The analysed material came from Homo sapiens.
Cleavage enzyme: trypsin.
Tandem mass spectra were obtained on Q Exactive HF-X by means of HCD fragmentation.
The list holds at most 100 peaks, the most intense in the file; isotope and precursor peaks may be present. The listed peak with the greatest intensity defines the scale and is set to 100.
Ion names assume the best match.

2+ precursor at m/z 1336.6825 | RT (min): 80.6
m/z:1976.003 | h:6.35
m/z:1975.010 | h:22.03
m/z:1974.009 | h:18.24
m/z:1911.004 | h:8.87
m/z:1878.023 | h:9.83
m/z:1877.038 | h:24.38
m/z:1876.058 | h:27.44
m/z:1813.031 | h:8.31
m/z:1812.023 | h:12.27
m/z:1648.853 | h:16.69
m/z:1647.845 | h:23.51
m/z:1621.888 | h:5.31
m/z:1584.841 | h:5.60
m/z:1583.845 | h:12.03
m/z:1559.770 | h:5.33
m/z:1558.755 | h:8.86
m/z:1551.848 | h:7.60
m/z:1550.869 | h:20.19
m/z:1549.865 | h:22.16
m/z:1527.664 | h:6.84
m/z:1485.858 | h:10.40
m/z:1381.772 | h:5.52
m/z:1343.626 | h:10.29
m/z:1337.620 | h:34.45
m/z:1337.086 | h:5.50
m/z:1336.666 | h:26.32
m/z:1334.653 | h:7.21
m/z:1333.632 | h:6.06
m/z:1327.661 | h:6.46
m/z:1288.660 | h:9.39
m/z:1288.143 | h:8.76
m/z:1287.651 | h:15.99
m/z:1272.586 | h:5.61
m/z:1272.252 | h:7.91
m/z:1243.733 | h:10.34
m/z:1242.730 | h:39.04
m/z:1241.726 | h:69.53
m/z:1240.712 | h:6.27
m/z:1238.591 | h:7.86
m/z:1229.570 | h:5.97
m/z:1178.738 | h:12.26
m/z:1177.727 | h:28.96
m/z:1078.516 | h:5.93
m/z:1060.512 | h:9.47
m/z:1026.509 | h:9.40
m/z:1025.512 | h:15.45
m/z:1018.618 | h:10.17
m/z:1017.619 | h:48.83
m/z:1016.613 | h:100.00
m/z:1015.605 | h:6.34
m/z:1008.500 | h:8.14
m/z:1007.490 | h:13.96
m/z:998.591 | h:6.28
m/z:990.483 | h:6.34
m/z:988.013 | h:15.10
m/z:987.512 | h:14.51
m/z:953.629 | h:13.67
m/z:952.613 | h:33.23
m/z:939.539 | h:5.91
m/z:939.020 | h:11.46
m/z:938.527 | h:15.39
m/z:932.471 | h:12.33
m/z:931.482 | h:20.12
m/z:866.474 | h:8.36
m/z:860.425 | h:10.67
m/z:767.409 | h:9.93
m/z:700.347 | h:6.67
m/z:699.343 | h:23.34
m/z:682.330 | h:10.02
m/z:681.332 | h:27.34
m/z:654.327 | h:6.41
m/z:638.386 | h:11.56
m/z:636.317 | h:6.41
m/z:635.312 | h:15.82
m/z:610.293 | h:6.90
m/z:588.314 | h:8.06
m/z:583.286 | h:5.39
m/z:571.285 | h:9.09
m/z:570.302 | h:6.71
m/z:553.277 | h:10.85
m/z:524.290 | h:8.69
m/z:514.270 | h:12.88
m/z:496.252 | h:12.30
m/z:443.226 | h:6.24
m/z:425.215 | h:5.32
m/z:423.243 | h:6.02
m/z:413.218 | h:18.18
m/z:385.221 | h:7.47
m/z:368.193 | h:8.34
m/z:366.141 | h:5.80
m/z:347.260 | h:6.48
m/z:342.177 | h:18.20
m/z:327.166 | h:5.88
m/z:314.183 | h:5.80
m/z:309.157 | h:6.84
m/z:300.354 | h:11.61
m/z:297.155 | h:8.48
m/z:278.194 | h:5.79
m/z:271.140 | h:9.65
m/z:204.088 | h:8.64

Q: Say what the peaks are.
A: [(638.386, "y6+"), (1016.613, "y10+"), (1241.726, "y13+"), (1647.845, "y17+"), (1974.009, "y21+"), (987.512, "y21++"), (271.140, "b4+"), (342.177, "b5+"), (413.218, "b6+"), (514.270, "b7+"), (571.285, "b8+"), (699.343, "b9+"), (1025.512, "b13+"), (952.613, "y10-CH4SO+"), (1177.727, "y13-CH4SO+"), (1381.772, "y15-H3PO4+"), (1549.865, "y17-H3PO4+"), (1583.845, "y17-CH4SO+"), (1876.058, "y21-H3PO4+"), (938.527, "y21-H3PO4++"), (496.252, "b7-H2O+"), (553.277, "b8-H2O+"), (681.332, "b9-H2O+"), (1007.490, "b13-H2O+"), (1333.632, "b17-H3PO4+"), (1558.755, "b20-H3PO4+"), (314.183, "a5+"), (385.221, "a6+"), (1327.661, "precursor-H2O++"), (297.155, "int(APAG)"), (327.166, "int(PGTA)"), (682.330, "b9-H2O+ iso1"), (700.347, "b9+ iso1"), (939.020, "y21-H3PO4++ iso1"), (988.013, "y21++ iso1"), (1008.500, "b13-H2O+ iso1"), (1017.619, "y10+ iso1"), (1018.618, "y10+ iso2"), (1026.509, "b13+ iso1"), (1178.738, "y13-CH4SO+ iso1"), (1242.730, "y13+ iso1"), (1243.733, "y13+ iso2"), (1550.869, "y17-H3PO4+ iso1"), (1559.770, "b20-H3PO4+ iso1"), (1584.841, "y17-CH4SO+ iso1"), (1648.853, "y17+ iso1"), (1975.010, "y21+ iso1"), (1976.003, "y21+ iso2")]

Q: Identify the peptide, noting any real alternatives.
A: GAAAAATGQPGTAPAGT(ph)PGAPPLAGM(ox)AIVK(+4) (prob. 99%)

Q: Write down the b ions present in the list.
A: b4, b5, b6, b7, b8, b9 and b13.

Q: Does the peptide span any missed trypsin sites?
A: No missed sites.